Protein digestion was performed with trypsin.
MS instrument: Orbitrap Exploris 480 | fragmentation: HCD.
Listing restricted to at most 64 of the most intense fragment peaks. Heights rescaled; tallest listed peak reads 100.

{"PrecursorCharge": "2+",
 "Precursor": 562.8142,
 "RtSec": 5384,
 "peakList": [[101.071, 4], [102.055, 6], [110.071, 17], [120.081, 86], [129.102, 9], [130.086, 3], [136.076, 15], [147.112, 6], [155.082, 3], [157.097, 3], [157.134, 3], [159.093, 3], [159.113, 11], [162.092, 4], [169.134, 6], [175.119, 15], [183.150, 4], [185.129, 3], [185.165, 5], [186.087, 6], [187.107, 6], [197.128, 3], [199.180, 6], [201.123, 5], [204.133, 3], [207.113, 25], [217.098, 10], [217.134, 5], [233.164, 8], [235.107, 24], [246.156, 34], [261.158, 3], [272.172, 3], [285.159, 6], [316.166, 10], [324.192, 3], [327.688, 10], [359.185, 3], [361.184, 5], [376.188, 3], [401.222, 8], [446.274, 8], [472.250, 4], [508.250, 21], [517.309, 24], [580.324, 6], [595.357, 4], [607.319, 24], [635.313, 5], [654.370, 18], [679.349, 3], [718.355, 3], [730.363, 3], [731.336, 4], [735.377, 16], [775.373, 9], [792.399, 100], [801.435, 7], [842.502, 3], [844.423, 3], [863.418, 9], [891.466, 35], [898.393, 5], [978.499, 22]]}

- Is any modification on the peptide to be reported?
  Yes; cyclisation to pyroglutamate on the N-terminus.

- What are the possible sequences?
  [Gln->pyro-Glu]-QLVFHAASLR
Estimated confidence: very high

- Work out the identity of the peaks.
  101.07 = Imm-Q; 110.07 = Imm-H; 120.08 = Imm-F; 175.12 = y1; 197.13 = a2; 207.11 = b2-H2O; 324.19 = b3; 327.69 = y6++; 401.22 = y7++; 446.27 = y4; 517.31 = y5; 654.37 = y6; 801.44 = y7
Further peaks fit a co-eluting peptide: FSVGQVFDAR (2+, m/z 563.29): 235.11 = b2; 246.16 = y2; 361.18 = y3; 508.25 = y4; 607.32 = y5; 735.38 = y6; 792.40 = y7; 891.47 = y8; 978.50 = y9